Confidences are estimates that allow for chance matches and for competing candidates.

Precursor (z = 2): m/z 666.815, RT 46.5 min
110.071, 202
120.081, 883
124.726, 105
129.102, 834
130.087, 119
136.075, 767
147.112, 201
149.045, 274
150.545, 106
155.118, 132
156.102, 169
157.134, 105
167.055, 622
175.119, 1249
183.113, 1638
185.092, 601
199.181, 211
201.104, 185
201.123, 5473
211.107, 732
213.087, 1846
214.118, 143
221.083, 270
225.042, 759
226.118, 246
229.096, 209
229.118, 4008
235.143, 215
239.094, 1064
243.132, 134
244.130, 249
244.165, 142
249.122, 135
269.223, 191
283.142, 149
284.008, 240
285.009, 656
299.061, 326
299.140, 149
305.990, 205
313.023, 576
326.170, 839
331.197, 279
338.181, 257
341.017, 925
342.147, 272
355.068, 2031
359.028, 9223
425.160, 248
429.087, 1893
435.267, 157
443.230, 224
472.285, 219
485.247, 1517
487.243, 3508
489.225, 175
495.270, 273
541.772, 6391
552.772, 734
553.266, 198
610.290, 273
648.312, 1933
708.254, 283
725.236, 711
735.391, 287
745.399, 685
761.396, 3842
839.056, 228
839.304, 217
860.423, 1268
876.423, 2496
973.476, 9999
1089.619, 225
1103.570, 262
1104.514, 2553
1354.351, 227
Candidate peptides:
1. EVMPDLYFYR - 99%
Chemical formula: C63H89N13O17S
Explained intensity: 53%
Observed mass: 1331.615 Da
Stretches of unproven order: E1-V2
Peak identities: [(175.119, "y1"), (338.181, "y2"), (485.247, "y3"), (648.312, "y4"), (761.396, "y5"), (876.423, "y6"), (973.476, "y7"), (487.243, "y7++"), (1104.514, "y8"), (229.118, "b2"), (211.107, "b2-H2O"), (342.147, "b3-H2O"), (201.123, "a2"), (185.092, "PD-CO internal"), (213.087, "PD internal"), (326.170, "PDL internal"), (120.081, "imm(F)"), (136.075, "imm(Y)")]

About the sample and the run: The sample material stems from Homo sapiens. Dissociation method: HCD.